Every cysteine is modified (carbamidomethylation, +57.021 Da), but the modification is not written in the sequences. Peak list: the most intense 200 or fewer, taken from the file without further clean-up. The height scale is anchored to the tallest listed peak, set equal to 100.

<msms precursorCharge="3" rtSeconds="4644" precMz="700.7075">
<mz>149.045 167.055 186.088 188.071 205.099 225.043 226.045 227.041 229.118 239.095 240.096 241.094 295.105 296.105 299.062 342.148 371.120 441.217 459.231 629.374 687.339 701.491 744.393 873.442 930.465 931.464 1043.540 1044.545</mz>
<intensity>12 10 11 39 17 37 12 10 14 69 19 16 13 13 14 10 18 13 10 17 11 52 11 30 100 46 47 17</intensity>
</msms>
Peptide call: EVMVIDLASVIGEDGNAIVR [90%]
PTMs: none
Calculated mass: 2099.0933 Da
Error: +3.5 ppm
Backbone bonds with an ion: 7 of 19
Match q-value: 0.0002
Interpreted peaks: 629.374 -> y6, 873.442 -> y8, 930.465 -> y9, 1043.540 -> y10, 229.118 -> b2, 459.231 -> b4, 687.339 -> b6, 342.148 -> b3-H2O, 441.217 -> b4-H2O, 186.088 -> internal NA, 931.464 -> y9 isotope, 1044.545 -> y10 isotope

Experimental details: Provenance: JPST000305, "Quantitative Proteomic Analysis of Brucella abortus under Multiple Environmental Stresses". The sample derives from Brucella abortus. Protein cleavage by trypsin. The data come from Q Exactive.